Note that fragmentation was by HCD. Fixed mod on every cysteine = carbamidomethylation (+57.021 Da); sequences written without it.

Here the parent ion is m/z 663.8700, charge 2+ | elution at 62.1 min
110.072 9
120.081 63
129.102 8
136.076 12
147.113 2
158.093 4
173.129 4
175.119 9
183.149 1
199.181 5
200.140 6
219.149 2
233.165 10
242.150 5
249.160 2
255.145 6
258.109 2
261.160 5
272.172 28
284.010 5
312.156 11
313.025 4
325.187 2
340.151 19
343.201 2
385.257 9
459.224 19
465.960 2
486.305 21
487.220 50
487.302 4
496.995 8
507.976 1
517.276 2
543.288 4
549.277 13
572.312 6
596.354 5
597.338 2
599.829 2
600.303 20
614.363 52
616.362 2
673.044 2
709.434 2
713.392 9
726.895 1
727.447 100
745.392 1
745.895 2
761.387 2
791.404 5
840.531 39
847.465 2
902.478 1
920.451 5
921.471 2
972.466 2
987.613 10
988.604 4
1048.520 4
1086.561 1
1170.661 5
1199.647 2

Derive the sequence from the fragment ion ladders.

Precursor m/z 663.8700 at 2+ works out to 1325.725 Da neutral mass.

Here is the y series, read from the C-terminus and starting from water plus a proton (19.018):
y1 175.119: +156.101 = R
y2 272.172: +97.053 = P
y3 385.257: +113.085 = L/I
y4 486.305: +101.048 = T
y5 614.363: +128.058 = Q
y6 727.447: +113.084 = L/I
y7 840.531: +113.084 = L/I
From the last y ion to the whole peptide (MH+): 486.20 = residues left unassigned

The b series is read from the N-terminus and starts from a proton (1.007):
b ion 340.151: +339.144 = residues left unassigned
b ion 487.220: +147.069 = F
b ion 600.303: +113.083 = L/I
b ion 713.392: +113.089 = L/I

Sequence with mass gaps: [gap 339.144]FLLQTLPR. Mass does not tell L from I, so L stands for either.

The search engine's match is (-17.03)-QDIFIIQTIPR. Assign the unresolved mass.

The gap of 339.144 is (-17.03)-QDI, calculated 339.143.
The peptide's calculated mass is 1325.734 Da.

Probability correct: 90%
Ion assignments:
120.081  imm(F)
158.093  y1-NH3
175.119  y1
233.165  int IF-CO
242.150  int IQ
255.145  y2-NH3
261.160  int IF
272.172  y2
312.156  a3
340.151  b3
385.257  y3
459.224  a4
486.305  y4
487.220  b4
572.312  a5
596.354  y5-H2O
597.338  y5-NH3
600.303  b5
614.363  y5
709.434  y6-H2O
713.392  b6
727.447  y6
840.531  y7